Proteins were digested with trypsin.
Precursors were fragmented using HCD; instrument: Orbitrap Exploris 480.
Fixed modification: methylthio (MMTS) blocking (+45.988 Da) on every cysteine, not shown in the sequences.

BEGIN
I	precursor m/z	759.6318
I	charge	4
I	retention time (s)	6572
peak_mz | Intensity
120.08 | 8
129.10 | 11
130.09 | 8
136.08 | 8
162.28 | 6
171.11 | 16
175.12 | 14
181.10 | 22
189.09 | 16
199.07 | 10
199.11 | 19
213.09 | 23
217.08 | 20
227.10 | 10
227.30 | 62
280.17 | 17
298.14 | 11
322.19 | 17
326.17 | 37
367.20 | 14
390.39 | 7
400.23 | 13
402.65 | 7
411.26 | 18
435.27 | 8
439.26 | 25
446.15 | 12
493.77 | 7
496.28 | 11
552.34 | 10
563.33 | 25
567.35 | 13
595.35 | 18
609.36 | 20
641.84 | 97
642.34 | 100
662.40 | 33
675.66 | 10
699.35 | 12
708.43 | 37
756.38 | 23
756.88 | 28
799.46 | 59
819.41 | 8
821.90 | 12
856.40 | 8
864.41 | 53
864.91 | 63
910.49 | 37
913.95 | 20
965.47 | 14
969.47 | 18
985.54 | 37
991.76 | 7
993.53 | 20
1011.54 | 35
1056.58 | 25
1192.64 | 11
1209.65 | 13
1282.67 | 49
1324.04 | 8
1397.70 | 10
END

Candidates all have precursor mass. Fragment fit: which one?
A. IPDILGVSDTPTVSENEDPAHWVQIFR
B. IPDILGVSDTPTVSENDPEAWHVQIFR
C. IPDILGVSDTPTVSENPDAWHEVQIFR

Choice B (IPDILGVSDTPTVSENDPEAWHVQIFR).

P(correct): 0.98
Annotated peaks: 120.08: F immonium, 171.11: int(LG), 175.12: y1, 181.10: int(TP-H2O), 189.09: int(DT-CO), 199.07: int(DT-H2O), 199.11: int(TP), 213.09: int(PD), 217.08: int(DT), 227.10: int(PE), 298.14: int(PEA), 322.19: y2, 326.17: b3, 400.23: y6(2+), 411.26: a4, 435.27: y3, 439.26: b4, 446.15: int(SEND), 496.28: int(PDILG), 552.34: b5, 563.33: y4, 595.35: int(PDILGV), 609.36: b6, 641.84: y10(2+), 642.34: y10(2+) iso1, 662.40: y5, 675.66: y17(3+), 699.35: y11(2+), 708.43: b7, 756.38: y12(2+), 756.88: y12(2+) iso1, 799.46: y6, 864.41: y14(2+), 864.91: y14(2+) iso1, 910.49: b9, 913.95: y15(2+), 985.54: y7, 993.53: b10-H2O, 1011.54: b10, 1056.58: y8, 1209.65: b12, 1282.67: y10, 1397.70: y11